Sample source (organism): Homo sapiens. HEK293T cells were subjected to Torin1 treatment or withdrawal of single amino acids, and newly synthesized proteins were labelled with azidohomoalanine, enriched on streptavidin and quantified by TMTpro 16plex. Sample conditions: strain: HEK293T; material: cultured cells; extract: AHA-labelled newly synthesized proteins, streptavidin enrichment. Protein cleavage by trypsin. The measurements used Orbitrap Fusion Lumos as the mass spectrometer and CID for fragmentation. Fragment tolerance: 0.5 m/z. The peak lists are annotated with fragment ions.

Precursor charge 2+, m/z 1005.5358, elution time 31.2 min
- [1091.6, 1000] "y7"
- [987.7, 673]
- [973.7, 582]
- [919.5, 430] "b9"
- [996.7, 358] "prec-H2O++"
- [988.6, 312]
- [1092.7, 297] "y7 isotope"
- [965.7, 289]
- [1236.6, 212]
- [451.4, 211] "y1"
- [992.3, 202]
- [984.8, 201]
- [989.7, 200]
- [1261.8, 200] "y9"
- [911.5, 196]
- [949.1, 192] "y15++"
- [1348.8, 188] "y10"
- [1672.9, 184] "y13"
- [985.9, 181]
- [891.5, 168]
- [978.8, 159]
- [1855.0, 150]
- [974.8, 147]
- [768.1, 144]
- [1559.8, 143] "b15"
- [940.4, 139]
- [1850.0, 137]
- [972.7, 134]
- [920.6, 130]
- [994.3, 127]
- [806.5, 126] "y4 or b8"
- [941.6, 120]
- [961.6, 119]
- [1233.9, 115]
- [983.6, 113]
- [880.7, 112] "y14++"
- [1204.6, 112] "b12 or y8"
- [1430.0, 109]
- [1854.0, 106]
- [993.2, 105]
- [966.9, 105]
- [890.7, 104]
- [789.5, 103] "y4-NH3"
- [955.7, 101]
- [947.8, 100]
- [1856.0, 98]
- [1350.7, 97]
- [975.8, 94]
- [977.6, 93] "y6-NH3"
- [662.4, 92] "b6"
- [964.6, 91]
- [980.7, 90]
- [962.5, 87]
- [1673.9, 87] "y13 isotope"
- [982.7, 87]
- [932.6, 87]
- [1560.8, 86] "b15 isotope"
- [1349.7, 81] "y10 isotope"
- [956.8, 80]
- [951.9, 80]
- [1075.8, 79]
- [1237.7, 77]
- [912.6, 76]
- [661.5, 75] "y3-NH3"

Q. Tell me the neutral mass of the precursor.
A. Neutral mass: 2009.057 Da; formula: (m/z − 1.00728) × 2.

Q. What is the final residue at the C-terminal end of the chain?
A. Lysine, symbol K.

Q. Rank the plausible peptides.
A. [+42.0106]-AHSPVQSGLPGMQNLK[+304.2071]
Assignment confidence: 0.99
Other contenders: none

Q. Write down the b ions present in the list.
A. b6, b9 and b15.

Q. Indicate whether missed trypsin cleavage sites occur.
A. The peptide contains none.